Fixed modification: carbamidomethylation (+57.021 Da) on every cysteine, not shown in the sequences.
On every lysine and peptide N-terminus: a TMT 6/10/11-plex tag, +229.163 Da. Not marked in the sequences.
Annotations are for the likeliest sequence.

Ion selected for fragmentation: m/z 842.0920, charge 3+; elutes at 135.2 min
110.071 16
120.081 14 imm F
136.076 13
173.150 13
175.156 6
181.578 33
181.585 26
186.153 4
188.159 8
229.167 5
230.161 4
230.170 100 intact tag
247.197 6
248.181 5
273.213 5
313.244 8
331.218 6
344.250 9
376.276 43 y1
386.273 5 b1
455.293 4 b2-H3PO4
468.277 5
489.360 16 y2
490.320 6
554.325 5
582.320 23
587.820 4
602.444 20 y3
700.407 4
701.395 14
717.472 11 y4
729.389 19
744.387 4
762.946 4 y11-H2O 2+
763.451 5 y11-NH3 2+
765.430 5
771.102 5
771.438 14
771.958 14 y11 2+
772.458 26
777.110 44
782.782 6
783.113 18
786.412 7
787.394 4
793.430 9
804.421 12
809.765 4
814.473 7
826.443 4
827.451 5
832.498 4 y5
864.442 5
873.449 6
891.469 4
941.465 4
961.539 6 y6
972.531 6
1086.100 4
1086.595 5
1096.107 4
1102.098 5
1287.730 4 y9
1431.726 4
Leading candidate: RS[Phospho]FS[Phospho]DVRNVIEDDIIK
Estimated confidence: very strong
Elemental formula: C98[13C]8H178N26[15N]2O38P2; Monoisotopic mass: 2523.2541 Da; Precursor mass error: +0.0 ppm; Matched intensity: 35%; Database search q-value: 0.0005; Source protein: Uncharacterized protein (PF3D7_1464500, Q8IKJ2); Observed mass: 2523.254 Da; Stretches of unproven order: S2-D5, V6-R7, N8-I10

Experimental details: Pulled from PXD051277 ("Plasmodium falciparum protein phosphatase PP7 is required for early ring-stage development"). Source organism: Plasmodium falciparum 3D7. The study examines the role of the calcium-dependent phosphatase PP7 in asexual blood-stage Plasmodium falciparum using a rapamycin-inducible DiCre gene disruption line. Schizonts from vehicle (DMSO) and rapamycin-treated PP7-HA:loxP parasites (five replicates each) were pooled into one TMT10plex set for phosphoproteomics, so each run mixes both conditions. The sample: strain: 3D7 DiCre PP7-HA:loxP; material: schizonts (saponin-lysed parasite pellet); medium: RPMI 1640 with Albumax II in human erythrocytes; extract: SMOAC phosphopeptide enrichment, basic reversed-phase fractionation; tmt channels: vehicle (DMSO) vs rapamycin-induced PP7 disruption, 5 each; fraction: fraction 4. Proteins were digested with trypsin. Which instrument and fragmentation? Orbitrap Eclipse and HCD.